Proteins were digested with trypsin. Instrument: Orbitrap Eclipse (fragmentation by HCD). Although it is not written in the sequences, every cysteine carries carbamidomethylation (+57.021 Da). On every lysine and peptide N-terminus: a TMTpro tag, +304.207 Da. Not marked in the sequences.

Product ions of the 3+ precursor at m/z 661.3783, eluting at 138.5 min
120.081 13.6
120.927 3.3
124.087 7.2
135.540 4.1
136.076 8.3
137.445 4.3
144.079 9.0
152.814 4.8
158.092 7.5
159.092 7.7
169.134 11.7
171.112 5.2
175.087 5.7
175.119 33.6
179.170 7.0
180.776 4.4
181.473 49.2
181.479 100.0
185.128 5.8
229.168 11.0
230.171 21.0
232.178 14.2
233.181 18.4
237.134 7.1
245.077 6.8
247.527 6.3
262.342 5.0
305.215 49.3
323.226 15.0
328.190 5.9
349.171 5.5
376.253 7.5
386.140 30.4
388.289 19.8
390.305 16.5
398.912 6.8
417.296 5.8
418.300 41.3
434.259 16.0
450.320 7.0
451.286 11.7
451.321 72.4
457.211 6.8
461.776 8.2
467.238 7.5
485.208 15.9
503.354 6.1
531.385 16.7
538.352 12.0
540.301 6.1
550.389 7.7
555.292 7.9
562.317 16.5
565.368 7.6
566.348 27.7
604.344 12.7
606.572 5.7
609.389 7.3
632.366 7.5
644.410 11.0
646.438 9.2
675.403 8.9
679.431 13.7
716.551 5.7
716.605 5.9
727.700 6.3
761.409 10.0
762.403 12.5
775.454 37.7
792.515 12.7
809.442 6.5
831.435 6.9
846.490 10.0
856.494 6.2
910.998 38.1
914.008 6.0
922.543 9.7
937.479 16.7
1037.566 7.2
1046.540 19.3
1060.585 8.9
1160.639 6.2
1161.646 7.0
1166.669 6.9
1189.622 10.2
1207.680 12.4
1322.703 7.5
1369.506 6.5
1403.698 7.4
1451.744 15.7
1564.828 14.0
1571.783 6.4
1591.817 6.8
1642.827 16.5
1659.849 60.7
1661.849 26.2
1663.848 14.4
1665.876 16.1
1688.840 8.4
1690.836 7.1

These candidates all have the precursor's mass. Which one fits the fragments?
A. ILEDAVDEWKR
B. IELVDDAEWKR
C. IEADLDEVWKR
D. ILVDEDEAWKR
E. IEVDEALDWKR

Answer: A
Matching the b and y ions to the spectrum gives 15 for A, 8 for B, 5 for C, 6 for D and 4 for E.

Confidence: 99%
Identified fragments:
- 305.215: cleaved tag
- 418.300: b1
- 775.454: b4
- 175.119: y1
- 531.385: b2
- 390.305: a1
- 1451.744: y9
- 1564.828: y10
- 604.344: y7++
- 1207.680: y7
- 1189.622: b8
- 846.490: b5
- 922.543: y4
- 1060.585: b7
- 461.776: y4++
- 159.092: imm(W)
- 158.092: y1-NH3
- 1322.703: y8
- 1037.566: y5